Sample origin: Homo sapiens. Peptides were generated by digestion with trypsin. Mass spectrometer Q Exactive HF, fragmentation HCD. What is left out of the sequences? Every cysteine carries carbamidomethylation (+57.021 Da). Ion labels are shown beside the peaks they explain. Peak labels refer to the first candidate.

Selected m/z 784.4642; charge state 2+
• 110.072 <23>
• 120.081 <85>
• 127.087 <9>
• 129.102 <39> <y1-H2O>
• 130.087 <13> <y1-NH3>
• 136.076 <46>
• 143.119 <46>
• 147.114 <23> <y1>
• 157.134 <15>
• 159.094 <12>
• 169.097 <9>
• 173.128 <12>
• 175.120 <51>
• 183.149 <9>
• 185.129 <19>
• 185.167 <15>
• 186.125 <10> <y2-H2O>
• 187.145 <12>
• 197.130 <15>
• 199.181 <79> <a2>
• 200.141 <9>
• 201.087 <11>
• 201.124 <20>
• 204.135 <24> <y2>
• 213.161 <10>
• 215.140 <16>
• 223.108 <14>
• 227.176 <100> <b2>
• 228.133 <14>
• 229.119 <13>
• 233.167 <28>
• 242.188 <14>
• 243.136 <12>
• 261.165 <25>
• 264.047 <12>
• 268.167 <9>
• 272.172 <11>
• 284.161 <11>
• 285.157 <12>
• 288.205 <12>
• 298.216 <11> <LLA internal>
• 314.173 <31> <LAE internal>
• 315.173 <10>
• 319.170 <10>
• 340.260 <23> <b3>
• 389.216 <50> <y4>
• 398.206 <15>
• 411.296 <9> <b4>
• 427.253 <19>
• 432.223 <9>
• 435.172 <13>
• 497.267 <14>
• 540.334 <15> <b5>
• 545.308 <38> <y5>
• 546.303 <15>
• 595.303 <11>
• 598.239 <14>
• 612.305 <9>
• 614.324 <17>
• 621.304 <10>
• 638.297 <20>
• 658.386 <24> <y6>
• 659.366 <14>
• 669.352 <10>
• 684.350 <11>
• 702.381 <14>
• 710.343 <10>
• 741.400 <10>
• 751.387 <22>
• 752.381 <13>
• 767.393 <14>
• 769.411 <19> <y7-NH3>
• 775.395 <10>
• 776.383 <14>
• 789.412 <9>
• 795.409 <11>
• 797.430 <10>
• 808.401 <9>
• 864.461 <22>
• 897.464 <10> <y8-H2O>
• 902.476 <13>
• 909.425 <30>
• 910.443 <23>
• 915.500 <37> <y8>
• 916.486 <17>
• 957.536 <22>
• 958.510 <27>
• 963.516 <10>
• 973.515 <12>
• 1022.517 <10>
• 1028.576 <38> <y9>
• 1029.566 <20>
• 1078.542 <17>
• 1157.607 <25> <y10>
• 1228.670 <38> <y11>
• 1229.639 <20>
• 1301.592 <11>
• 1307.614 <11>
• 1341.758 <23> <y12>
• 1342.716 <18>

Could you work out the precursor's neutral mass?
1566.914 Da; that is (m/z − 1.00728) times 2.

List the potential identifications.
ILLAELEQLK[+27.9949]GQGK
Confidence in the match: good, 90%

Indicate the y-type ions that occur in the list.
y1, y2, y4, y5, y6, y8, y9, y10, y11 and y12.

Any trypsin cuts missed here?
None present.

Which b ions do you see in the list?
b2, b3, b4 and b5.